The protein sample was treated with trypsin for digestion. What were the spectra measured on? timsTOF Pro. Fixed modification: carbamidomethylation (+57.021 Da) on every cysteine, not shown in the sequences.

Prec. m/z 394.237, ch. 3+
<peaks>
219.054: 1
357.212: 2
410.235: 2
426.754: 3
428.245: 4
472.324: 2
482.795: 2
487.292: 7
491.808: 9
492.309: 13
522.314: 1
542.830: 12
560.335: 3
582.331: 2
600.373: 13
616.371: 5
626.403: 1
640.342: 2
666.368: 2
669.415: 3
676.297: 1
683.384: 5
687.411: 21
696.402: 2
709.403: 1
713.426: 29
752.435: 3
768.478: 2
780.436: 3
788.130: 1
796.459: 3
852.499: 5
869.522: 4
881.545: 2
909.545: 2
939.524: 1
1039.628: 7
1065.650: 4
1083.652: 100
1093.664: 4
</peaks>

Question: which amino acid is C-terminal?
Arginine (R).

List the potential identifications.
PTLRPSGALLR
Match probability: 99%
Runners-up: none

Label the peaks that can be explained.
y7++ at 357.212, y8-NH3++ at 426.754, y4 at 472.324, y9-H2O++ at 482.795, y9++ at 491.808, y6 at 616.371, y7-NH3 at 696.402, b7 at 709.403, y7 at 713.426, a8 at 752.435, b8 at 780.436, y8-NH3 at 852.499, y8 at 869.522, y10-H2O at 1065.650, y10 at 1083.652

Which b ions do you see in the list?
b7 and b8.

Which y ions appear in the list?
y4, y6, y7, y8, y9 and y10.

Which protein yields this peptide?
coproporphyrinogen oxidase (PDIGIT_LOCUS3961, A0A9W4U8T4), residues 2 to 12.